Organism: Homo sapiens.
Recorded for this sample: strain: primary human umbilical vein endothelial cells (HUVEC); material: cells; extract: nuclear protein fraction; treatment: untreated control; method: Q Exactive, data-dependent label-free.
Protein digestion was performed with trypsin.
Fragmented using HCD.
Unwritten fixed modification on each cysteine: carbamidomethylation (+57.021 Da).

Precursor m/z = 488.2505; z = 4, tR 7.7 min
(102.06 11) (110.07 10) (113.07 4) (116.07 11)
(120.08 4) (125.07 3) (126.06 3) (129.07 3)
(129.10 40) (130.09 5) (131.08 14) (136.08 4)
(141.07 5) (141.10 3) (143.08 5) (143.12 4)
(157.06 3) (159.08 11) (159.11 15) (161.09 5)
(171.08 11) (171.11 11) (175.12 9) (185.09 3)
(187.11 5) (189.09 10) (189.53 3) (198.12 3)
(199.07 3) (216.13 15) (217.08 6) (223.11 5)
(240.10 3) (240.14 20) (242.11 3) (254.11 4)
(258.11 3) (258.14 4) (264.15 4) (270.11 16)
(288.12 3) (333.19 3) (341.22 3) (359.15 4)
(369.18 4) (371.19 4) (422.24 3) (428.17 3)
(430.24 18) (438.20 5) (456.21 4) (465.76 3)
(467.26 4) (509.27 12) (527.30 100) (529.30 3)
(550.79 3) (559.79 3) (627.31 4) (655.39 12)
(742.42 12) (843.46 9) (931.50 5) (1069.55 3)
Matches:
1. ASVASEVSTTSSTSKPPTGR (high, 99%)
Molecular formula: C79H136N24O33
Calculated monoisotopic mass: 1948.9702 Da
From protein: Centrosomal protein of 170 kDa (CEP170, Q5SW79)
Position in protein: 1122-1141
Taxon: Homo sapiens
Neutral mass: 1948.973 Da
Identified fragments: 102.06 is immonium E, 131.08 is a(2)+, 141.07 is b(2)-H2O+, 143.12 is int. VA-CO, 159.08 is b(2)+, 159.11 is int. SV-CO, 161.09 is int. ST-CO, 171.08 is int. ST-H2O, 171.11 is int. VA, 175.12 is y(1)+, 187.11 is int. SV, 189.09 is int. ST, 198.12 is int. SK-H2O, 199.07 is int. SE-H2O, 216.13 is int. SK, 217.08 is int. SE, 240.14 is b(3)-H2O+, 258.14 is b(3)+, 264.15 is y(5)++, 270.11 is int. ASE-H2O, 288.12 is int. ASE, 333.19 is y(3)+, 422.24 is y(8)++, 430.24 is y(4)+, 465.76 is y(9)++, 509.27 is y(10)++, 527.30 is y(5)+, 550.79 is y(11)-H2O++, 559.79 is y(11)++, 655.39 is y(6)+, 742.42 is y(7)+, 843.46 is y(8)+